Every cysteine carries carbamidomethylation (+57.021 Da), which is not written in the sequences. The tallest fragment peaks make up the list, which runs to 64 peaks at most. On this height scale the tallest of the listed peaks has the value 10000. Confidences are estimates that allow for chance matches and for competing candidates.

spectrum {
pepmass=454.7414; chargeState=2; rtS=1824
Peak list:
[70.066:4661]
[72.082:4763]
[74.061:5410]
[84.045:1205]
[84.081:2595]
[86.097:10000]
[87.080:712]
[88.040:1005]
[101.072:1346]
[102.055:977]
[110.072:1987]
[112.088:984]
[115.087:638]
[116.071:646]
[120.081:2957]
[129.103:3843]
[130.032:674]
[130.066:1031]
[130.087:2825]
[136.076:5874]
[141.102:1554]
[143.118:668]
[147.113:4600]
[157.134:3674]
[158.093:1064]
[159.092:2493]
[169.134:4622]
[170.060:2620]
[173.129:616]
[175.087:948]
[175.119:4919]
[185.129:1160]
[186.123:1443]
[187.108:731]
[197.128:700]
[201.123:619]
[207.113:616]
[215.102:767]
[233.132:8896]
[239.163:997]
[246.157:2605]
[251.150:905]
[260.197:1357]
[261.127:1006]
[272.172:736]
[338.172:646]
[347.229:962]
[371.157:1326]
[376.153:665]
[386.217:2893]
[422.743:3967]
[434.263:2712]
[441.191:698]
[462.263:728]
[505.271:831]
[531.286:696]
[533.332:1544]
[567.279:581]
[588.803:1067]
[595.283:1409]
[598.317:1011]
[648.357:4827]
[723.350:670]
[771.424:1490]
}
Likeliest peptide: M[Oxidation]IDVSSIK - 0.99
Chemical formula: C38H69N9O14S; Calculated monoisotopic mass: 907.4685 Da; Precursor mass error: -0.2 ppm; Matched intensity: 42%; Bond coverage: 6 of 7; Protein match: Oligoribonuclease (orn, Q0RPW6); Residues: 142-149; Measured neutral mass: 907.468 Da; Residues the ladder does not order: M1-I2
Peak identities: 147.113 -> y1 | 260.197 -> y2 | 347.229 -> y3 | 434.263 -> y4 | 533.332 -> y5 | 648.357 -> y6 | 261.127 -> b2 | 376.153 -> b3 | 129.103 -> y1-H2O | 130.087 -> y1-NH3 | 197.128 -> b2-CH4SO | 233.132 -> a2 | 422.743 -> prec-CH4SO++ | 72.082 -> immonium V | 84.081 -> immonium K-NH3 | 86.097 -> immonium L/I | 88.040 -> immonium D

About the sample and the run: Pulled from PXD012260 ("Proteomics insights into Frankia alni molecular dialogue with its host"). The sample was obtained from Frankia alni ACN14a. Peptides were produced with trypsin as the protease. What were the spectra measured on? Q Exactive.